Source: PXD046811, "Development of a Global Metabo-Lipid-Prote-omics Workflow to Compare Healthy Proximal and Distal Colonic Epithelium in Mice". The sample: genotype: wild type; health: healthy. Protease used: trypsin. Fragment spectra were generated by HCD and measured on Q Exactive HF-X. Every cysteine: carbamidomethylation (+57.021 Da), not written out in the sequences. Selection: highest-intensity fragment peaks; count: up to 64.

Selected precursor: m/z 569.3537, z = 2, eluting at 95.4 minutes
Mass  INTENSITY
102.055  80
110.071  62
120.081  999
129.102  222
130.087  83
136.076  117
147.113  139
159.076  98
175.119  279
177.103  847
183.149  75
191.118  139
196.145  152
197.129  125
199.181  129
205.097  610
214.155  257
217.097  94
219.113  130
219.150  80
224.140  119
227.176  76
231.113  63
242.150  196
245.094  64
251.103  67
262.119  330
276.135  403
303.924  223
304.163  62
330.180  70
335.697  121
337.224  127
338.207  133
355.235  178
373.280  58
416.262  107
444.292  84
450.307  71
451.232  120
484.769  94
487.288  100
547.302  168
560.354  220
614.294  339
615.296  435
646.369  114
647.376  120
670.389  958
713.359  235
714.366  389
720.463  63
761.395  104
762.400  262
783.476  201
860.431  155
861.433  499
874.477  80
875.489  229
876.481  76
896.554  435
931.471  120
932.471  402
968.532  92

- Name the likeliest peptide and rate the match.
  QLLLPELGVR
Estimated confidence: 99%

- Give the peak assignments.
  175.119 → y1
444.292 → y4
670.389 → y6
335.697 → y6^2
783.476 → y7
896.554 → y8
242.150 → b2
355.235 → b3
224.140 → b2-H2O
337.224 → b3-H2O
338.207 → b3-NH3
450.307 → b4-H2O
214.155 → a2
560.354 → prec-H2O^2
102.055 → Imm-E

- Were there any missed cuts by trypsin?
  The peptide contains none.

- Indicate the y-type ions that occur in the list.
  y1, y4, y6, y7 and y8.

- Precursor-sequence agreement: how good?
  From the calculated m/z, 569.3531, an error of +1.0 ppm follows.